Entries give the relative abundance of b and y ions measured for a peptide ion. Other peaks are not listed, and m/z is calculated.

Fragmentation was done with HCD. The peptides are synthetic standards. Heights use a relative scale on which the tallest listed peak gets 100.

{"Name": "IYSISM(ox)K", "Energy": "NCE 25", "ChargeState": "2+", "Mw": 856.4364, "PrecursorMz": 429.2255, "peaks": [[147.113, 1.54, "y1"], [277.155, 22.46, "b2"], [291.152, 0.23, "y5 2+"], [294.148, 3.01, "y2"], [364.187, 2.97, "b3"], [372.683, 2.93, "y6 2+"], [381.180, 13.18, "y3"], [494.264, 6.42, "y4"], [581.296, 100.00, "y5"], [711.338, 0.11, "b6"], [744.360, 36.77, "y6"]]}

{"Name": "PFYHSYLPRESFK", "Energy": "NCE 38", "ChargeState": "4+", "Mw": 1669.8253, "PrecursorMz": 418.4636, "peaks": [[147.113, 69.09, "y1"], [245.128, 62.65, "b2"], [255.141, 7.92, "y6 3+"], [273.129, 50.20, "b4 2+"], [294.181, 12.11, "y2"], [316.645, 7.70, "b5 2+"], [382.208, 22.41, "y6 2+"], [408.192, 11.36, "b3"], [421.888, 8.86, "y10 3+"], [438.751, 9.33, "y7 2+"], [563.798, 14.79, "y9 2+"], [632.328, 21.96, "y10 2+"], [763.410, 100.00, "y6"], [876.494, 30.13, "y7"], [1039.557, 19.25, "y8"], [1126.589, 29.42, "y9"]]}

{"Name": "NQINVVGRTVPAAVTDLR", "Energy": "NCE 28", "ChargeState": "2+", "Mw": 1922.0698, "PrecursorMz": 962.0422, "peaks": [[175.119, 8.61, "y1"], [243.109, 3.97, "b2"], [288.203, 100.00, "y2"], [356.193, 3.09, "b3"], [403.230, 1.03, "y3"], [569.304, 3.20, "b5"], [660.873, 0.97, "b13 2+"], [668.373, 1.56, "b6"], [881.495, 1.46, "b8"], [941.541, 4.22, "y9"], [1042.589, 3.31, "y10"], [1081.611, 6.30, "b10"], [1419.807, 1.41, "b14"], [1635.881, 32.37, "b16"]]}